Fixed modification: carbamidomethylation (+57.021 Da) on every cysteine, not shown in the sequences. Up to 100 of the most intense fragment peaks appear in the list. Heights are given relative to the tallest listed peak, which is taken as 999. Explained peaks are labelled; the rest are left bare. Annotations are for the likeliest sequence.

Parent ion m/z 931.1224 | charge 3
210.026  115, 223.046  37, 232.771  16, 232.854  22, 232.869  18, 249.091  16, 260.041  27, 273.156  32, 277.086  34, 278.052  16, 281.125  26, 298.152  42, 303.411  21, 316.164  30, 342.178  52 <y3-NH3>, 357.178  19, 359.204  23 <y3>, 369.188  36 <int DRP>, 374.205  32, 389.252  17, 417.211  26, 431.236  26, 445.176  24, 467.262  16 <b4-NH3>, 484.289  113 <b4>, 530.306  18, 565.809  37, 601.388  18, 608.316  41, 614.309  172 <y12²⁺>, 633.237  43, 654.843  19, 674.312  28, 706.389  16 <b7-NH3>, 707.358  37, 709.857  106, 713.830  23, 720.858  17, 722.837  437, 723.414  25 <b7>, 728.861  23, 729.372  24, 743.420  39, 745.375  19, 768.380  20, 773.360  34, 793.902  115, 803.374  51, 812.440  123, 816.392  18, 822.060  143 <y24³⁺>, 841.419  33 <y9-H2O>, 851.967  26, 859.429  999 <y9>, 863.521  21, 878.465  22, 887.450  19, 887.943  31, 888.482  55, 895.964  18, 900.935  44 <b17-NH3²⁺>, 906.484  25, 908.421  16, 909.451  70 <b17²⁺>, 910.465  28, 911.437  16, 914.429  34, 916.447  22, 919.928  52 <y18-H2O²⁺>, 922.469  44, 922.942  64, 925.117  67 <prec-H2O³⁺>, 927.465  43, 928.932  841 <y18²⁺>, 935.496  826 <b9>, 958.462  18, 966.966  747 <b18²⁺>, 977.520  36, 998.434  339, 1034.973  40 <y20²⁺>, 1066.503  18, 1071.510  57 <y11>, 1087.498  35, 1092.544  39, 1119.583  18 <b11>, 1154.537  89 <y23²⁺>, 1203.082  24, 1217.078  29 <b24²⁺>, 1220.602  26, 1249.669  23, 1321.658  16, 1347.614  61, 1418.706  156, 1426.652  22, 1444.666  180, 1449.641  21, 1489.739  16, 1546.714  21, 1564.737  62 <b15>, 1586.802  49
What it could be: {"VLDRPAAPDPSWSGDRPDPGTSSAPSR": 0.90}
Mods: none
Formula: C118H183N37O42
Calculated mass: 2790.3321 Da
Mass error: +4.7 ppm
Bond coverage: 10 of 26
Organism: Candidatus Nitrospira

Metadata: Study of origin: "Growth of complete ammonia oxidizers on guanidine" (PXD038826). This one is from Candidatus Nitrospira inopinata. Cleaved with trypsin. The spectra come from Q Exactive HF, and fragmentation was by HCD.